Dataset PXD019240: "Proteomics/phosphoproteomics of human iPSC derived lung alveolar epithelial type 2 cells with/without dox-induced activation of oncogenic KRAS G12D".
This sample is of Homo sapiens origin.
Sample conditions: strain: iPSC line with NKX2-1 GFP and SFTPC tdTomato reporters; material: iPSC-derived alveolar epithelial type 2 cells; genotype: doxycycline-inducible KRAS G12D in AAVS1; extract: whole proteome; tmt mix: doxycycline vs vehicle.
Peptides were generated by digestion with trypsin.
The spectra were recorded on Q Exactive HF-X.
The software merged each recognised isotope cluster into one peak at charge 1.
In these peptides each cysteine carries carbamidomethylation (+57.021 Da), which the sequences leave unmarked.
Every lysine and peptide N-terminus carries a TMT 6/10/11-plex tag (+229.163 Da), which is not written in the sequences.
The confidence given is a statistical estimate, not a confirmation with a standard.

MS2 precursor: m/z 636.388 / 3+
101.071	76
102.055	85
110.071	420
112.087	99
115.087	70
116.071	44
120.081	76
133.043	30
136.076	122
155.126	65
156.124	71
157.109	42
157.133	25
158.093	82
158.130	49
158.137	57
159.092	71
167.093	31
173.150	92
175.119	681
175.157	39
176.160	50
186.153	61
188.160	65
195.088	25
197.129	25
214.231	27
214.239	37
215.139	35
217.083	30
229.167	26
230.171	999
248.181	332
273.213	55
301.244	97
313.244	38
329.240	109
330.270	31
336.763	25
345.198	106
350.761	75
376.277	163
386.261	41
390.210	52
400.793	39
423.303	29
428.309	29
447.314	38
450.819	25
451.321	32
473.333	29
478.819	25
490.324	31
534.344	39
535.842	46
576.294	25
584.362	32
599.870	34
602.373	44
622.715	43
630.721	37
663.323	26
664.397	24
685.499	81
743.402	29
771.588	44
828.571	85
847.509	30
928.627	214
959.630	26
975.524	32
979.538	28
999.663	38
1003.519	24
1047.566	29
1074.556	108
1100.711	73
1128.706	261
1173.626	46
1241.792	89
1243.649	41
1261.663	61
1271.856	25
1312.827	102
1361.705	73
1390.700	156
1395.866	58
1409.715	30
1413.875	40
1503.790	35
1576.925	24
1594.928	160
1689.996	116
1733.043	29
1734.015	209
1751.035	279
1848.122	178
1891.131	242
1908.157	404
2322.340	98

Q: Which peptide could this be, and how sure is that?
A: VKLEAEIATYRR - 99%

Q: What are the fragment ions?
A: [(102.06, "Imm-E"), (112.09, "Imm-R-NH3"), (136.08, "Imm-Y"), (157.11, "y1-H2O"), (158.09, "y1-NH3"), (175.12, "y1"), (230.17, "tag ion"), (301.24, "a1"), (329.24, "b1"), (771.59, "a3"), (928.63, "b4"), (979.54, "y8"), (999.66, "b5"), (1100.71, "a6"), (1128.71, "b6"), (1241.79, "b7"), (1312.83, "b8"), (1395.87, "b9-H2O"), (1413.88, "b9"), (1733.04, "b11")]

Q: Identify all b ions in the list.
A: b1, b4, b5, b6, b7, b8, b9 and b11.

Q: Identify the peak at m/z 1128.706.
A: m/z 1128.706 corresponds to b6, i.e. the first 6 residues (VKLEAE), charge 1+.